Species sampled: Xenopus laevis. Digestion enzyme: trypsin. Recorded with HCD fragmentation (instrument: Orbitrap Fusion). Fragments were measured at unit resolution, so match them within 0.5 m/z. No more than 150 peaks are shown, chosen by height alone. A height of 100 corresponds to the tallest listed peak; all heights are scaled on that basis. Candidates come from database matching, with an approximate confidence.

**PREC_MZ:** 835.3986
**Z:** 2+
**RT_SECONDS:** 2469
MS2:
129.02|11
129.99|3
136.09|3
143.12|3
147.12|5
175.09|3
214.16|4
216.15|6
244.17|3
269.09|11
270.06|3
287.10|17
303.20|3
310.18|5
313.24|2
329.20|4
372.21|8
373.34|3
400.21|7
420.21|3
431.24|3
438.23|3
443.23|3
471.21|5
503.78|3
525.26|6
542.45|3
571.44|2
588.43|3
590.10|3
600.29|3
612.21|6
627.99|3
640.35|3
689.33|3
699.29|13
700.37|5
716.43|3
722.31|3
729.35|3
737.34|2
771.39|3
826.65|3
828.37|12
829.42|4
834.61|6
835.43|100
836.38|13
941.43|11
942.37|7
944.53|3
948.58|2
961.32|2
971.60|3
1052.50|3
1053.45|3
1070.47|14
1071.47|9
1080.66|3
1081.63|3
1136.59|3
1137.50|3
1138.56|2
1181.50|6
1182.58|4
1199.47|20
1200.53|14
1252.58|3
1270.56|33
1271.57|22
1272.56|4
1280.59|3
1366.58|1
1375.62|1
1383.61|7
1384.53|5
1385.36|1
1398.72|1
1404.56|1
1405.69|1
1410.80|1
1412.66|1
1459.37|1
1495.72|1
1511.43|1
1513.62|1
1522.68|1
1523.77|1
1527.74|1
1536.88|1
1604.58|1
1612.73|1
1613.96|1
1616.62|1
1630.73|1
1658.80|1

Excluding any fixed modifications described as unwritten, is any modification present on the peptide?
No modification to report.

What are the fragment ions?
147.12 y1, 310.18 y2, 438.23 y3, 525.26 y4, 612.21 y5, 699.29 y6, 828.37 y7, 941.43 y8, 1070.47 y9, 1199.47 y10, 1270.56 y11, 1383.61 y12, 287.10 b3, 400.21 b4, 471.21 b5, 600.29 b6, 729.35 b7, 1523.77 b14, 129.02 y1-H2O, 420.21 y3-H2O, 1052.50 y9-H2O, 1181.50 y10-H2O, 1252.58 y11-H2O, 1366.58 y12-NH3, 269.09 b3-H2O, 372.21 a4, 443.23 a5, 826.65 precursor-H2O++, 136.09 imm. Y, 700.37 y6 isotope, 829.42 y7 isotope, 942.37 y8 isotope, 1071.47 y9 isotope, 1200.53 y10 isotope, 1271.57 y11 isotope, 1384.53 y12 isotope

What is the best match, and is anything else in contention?
ASQIAEEIESSSQYK
Posterior probability: 99%